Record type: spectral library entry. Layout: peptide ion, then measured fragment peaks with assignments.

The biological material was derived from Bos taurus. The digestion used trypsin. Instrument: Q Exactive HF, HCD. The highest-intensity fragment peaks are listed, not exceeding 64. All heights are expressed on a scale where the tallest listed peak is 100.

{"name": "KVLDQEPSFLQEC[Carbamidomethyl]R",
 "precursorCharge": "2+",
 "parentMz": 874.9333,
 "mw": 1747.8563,
 "peaks": [[110.071,7],[129.103,20],[136.076,15],[147.113,14],[157.097,7],[171.076,8],[175.120,21,"y1+"],[185.093,10],[237.124,100],[248.161,14],[249.126,8],[251.103,7],[254.115,8],[262.141,8],[265.119,39],[272.126,15],[288.204,28],[332.157,7],[334.143,13],[335.141,8],[336.118,7],[352.149,10],[369.120,11],[407.191,8],[417.178,8],[418.266,9],[435.187,11],[456.280,8,"b4+"],[471.170,16],[518.226,8],[536.238,7],[555.328,20],[567.278,7],[600.261,12],[621.269,10],[699.329,20],[701.313,9],[705.335,7,"y5+"],[713.383,10,"b6+"],[718.388,9],[766.334,6],[800.375,11],[857.439,13],[865.396,7],[865.916,10],[866.420,12,"prec-NH3++"],[946.482,72],[1033.450,12],[1036.488,68,"y8+"],[1039.367,13],[1047.527,34],[1067.455,9],[1107.524,10],[1165.534,17,"y9+"],[1194.601,28],[1196.572,9],[1277.582,6],[1293.588,17,"y10+"],[1295.646,20],[1314.503,14],[1396.694,12,"b12-H2O+"],[1408.620,24,"y11+"],[1483.722,22],[1521.696,25,"y12+"]]}
Confidence: 99%